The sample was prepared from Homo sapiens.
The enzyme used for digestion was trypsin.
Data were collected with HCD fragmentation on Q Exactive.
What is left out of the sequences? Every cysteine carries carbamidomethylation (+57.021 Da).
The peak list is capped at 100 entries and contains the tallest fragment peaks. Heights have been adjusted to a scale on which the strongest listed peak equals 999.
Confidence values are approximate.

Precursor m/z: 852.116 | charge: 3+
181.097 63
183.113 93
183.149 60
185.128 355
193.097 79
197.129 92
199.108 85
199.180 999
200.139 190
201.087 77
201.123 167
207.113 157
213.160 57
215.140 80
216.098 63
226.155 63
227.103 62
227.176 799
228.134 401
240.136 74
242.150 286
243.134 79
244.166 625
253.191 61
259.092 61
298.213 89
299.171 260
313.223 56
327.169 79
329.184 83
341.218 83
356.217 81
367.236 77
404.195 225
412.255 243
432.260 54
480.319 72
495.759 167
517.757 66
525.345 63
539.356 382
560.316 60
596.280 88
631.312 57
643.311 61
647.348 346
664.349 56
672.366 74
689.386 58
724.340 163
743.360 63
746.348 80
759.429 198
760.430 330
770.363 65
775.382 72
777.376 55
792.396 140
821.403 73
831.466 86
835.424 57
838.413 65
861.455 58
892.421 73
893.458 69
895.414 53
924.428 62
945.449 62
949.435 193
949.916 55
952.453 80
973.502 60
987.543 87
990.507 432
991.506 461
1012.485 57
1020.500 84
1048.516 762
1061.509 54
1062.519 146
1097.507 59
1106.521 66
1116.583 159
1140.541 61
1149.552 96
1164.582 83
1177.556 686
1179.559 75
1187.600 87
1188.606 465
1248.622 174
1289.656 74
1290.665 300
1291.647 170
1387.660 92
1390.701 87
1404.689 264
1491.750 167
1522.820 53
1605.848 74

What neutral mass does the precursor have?
The expression (m/z − 1.00728) × 3 evaluates to 2553.326 Da.

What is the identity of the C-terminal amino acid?
Residue: lysine (K).

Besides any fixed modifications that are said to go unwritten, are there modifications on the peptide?
No, none to report.

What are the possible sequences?
LIIQSSNGHITTTPTPTQFLCPK (almost certain)

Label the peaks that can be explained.
a2 at 199.180 | y2-H2O at 226.155 | b2 at 227.176 | y2 at 244.166 | internal PTQ at 327.169 | internal IQS at 329.184 | y3 at 404.195 | y8^2 at 495.759 | y5 at 664.349 | y6-NH3 at 775.382 | y7 at 893.458 | y8 at 990.507 | y8 isotope at 991.506 | y21^2 at 1164.582 | y10 at 1188.606 | y11 at 1289.656 | y12 at 1390.701 | y13 at 1491.750
Apparently also in the isolation window: IALNLEGCALSQGSLR (2+, m/z 851.45): b2 at 185.128 | b3 at 298.213 | b4 at 412.255 | y5 at 560.316 | y6 at 647.348 | y7 at 760.430 | y8 at 831.466 | y10 at 1048.516 | y11 at 1177.556 | y13 at 1404.689